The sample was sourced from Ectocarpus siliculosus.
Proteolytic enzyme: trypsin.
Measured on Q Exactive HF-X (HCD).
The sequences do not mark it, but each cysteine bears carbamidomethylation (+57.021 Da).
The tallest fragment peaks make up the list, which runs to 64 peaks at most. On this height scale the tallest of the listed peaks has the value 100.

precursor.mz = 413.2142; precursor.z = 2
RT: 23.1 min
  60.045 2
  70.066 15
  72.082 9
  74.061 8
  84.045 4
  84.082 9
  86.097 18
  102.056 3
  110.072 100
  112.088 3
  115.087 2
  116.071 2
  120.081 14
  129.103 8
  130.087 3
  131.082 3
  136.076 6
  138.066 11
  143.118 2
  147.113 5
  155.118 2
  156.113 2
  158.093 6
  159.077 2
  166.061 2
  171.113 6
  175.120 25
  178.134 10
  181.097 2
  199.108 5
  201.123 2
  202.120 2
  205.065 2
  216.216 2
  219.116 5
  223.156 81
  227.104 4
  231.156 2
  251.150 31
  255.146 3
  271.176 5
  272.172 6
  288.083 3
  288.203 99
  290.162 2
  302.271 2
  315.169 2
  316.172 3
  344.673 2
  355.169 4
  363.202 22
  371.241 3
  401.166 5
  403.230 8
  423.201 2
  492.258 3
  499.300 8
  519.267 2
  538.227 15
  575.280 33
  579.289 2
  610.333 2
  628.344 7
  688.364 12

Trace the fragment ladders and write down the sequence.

The precursor ion at m/z 413.2142 carries charge 2+, so its neutral mass is 824.414 Da.

y ladder (C-terminus first), start = water + proton (19.018):
y1 175.120: +156.102 = R
y2 288.203: +113.083 = L/I
y3 403.230: +115.027 = D
y5 575.280: +172.050 = tentatively D + G, order unknown
y6 688.364: +113.084 = L/I
MH+ minus the last y ion: 137.06 = H

b series (read from the N-terminus; start 1.007, a proton):
b2 251.150: +250.143 = tentatively H + L/I, order unknown
b4 423.201: +172.051 = tentatively D + G, order unknown
b5 538.227: +115.026 = D
The whole peptide (MH+ - H2O) lies 269.18 above the last b ion, matching tentatively L/I + R, order unknown

Putting the steps together: HL[172.051 Da]DLR. This is not a full sequence. Mass does not tell L from I, so L stands for either.

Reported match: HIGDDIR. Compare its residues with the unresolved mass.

Gap 172.051 -> GD (172.048)
Its calculated mass is 824.414 Da, and the precursor gives 824.414.

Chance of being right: 98%
Identified fragments: 86.097 (imm(L/I)); 110.072 (imm(H)); 112.088 (imm(R-NH3)); 143.118 (int IG-CO); 158.093 (y1-NH3); 171.113 (int IG); 175.120 (y1); 223.156 (a2); 251.150 (b2); 271.176 (y2-NH3); 288.083 (int GDD); 288.203 (y2); 290.162 (b3-H2O); 401.166 (int IGDD); 403.230 (y3); 423.201 (b4); 538.227 (b5); 575.280 (y5); 688.364 (y6)